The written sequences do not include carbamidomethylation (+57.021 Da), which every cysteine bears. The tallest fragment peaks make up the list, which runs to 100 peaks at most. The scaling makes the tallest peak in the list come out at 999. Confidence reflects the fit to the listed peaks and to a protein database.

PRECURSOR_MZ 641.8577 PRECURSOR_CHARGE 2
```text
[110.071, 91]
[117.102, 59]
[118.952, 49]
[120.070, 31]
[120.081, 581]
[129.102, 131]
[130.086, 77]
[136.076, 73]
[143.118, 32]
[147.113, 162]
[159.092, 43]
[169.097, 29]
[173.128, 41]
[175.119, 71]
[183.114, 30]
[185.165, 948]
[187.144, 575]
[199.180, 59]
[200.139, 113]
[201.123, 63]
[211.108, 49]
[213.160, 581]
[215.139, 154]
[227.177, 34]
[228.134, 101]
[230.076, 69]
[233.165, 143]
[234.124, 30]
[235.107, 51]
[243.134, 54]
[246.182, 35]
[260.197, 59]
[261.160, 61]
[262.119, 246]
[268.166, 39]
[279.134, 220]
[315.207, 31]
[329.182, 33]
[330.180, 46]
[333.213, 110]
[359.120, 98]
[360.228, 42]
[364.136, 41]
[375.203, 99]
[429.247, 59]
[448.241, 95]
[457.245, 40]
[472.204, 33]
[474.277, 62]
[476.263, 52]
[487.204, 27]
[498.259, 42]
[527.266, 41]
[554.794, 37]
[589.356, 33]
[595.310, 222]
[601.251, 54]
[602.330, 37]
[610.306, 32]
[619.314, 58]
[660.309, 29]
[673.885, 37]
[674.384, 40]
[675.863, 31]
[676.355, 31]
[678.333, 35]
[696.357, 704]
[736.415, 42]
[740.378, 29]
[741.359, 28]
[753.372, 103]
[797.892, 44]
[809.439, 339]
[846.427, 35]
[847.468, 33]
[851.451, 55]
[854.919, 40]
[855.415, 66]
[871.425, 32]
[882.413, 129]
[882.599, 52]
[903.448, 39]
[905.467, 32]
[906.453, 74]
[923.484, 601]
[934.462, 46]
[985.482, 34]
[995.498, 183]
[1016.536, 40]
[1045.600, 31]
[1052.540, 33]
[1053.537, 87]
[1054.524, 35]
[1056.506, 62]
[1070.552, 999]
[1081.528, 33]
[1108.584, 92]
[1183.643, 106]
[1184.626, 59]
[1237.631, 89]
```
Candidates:
1. VLFNITFDSVK: firm, 99%
Calculated mass: 1281.6969 Da | Intensity explained: 67% | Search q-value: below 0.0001 | Neutral mass: 1281.701 Da | Stretches of unproven order: none
Peak identities:
- y9, 1070.552
- a2, 185.165
- y6, 696.357
- y8, 923.484
- imm(F), 120.081
- b2, 213.160
- int IT-CO, 187.144
- y7, 809.439
- int FN, 262.119
- y5, 595.310
- y1, 147.113
- int IT, 215.139
- int LF-CO, 233.165
- y1-H2O, 129.102
- int NI-CO, 200.139
- y3, 333.213
- y10, 1183.643
- int NI, 228.134
- int LFN, 375.203
- y4, 448.241
- y1-NH3, 130.086
- y8-NH3, 906.453
- int LF, 261.160
- b3, 360.228
- y9-NH3^2, 527.266
- b4-NH3, 457.245
- y2, 246.182
- int NIT, 329.182
- y9-H2O, 1052.540
- y8-H2O, 905.467
- y3-H2O, 315.207
- int FN-CO, 234.124

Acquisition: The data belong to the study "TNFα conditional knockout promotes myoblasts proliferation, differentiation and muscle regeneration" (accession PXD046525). Material from Mus musculus was analysed. Recorded for this sample: material: primary myoblasts; genotype: floxed control (Tnf flox); time: 2 days differentiation; extract: cytoplasmic protein fraction. Digestion was done with trypsin. Setup: Orbitrap Exploris 480, HCD.